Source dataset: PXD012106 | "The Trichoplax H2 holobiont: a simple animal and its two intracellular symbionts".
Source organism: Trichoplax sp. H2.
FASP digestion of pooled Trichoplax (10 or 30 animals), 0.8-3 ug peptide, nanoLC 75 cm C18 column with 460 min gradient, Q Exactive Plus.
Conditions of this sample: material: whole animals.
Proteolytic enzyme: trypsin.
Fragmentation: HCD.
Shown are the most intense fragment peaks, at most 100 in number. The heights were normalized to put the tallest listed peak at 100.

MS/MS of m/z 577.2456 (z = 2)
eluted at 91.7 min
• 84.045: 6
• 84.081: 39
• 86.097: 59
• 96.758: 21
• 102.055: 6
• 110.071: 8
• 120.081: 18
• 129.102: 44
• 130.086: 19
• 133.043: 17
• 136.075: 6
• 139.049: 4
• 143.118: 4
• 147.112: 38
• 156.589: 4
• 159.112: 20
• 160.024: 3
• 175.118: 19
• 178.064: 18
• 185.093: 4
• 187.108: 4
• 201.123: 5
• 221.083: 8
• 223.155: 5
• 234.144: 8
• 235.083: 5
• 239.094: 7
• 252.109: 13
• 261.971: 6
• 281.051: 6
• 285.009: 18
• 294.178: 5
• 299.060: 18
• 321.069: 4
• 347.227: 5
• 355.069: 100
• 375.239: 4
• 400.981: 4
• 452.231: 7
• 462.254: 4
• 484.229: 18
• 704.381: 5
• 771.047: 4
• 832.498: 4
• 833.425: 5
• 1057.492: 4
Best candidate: C(cam)C(cam)EELDLSK [99%]
Precursor error: -2.1 ppm | Source protein: Uncharacterized protein (TRIADDRAFT_53777, B3RQ50) | Neutral mass: 1152.477 Da
Matched peaks: Imm-E-H2O at 84.045 | Imm-K-NH3 at 84.081 | Imm-L/I at 86.097 | Imm-E at 102.055 | y1-H2O at 129.102 | y1-NH3 at 130.086 | a1 at 133.043 | y1 at 147.112 | y2 at 234.144 | b2 at 321.069 | y3 at 347.227 | y4 at 462.254 | y6 at 704.381 | y7 at 833.425